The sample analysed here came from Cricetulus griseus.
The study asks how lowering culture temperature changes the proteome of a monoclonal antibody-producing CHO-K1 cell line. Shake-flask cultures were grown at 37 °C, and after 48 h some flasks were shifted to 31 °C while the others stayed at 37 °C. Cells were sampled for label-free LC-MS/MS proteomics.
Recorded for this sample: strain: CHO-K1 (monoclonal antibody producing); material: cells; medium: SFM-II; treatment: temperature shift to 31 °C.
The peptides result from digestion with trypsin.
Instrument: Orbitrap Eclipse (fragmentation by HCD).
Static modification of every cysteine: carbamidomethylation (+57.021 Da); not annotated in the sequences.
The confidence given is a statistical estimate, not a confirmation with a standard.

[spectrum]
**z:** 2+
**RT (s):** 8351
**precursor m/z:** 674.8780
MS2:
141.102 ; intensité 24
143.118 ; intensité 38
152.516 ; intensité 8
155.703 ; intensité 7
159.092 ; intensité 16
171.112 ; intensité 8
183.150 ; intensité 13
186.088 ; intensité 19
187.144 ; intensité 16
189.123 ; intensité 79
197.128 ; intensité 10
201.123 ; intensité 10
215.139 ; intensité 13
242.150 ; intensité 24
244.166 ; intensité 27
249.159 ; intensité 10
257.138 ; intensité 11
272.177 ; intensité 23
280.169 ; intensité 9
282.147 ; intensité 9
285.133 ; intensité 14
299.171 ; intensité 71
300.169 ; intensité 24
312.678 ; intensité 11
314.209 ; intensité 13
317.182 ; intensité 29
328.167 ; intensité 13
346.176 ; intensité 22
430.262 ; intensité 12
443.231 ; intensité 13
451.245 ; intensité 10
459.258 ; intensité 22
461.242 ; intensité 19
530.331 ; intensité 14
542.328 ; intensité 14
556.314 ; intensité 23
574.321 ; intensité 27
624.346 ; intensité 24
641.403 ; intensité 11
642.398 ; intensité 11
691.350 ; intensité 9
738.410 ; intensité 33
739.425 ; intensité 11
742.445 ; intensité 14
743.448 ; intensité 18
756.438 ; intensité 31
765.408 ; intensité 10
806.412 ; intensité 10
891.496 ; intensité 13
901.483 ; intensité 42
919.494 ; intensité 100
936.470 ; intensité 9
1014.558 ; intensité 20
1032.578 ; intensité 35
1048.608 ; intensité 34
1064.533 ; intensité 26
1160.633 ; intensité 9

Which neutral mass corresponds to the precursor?
1347.741 Da, i.e. (m/z − 1.00728) × 2.

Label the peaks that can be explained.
{"y2 +GL": 189.123, "y3 +Q": 317.182, "y4 +I": 430.262, "b4": 459.258, "b5 +P": 556.314, "b7 +LS": 756.438, "b8 +Y": 919.494, "b9 +I": 1032.578, "b10 +Q": 1160.633, "y2-H2O": 171.112, "y3-H2O": 299.171, "b7-H2O": 738.410, "b8-H2O": 901.483, "b9-H2O": 1014.558, "a2": 183.150, "a8": 891.496, "internal-PFT-H2O": 328.167, "internal-PFT": 346.176, "internal-PFTP": 443.231, "internal-PLSY": 461.242, "internal-PLSYI": 574.321}

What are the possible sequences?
{"LPFTPLSYIQGL": "very strong"}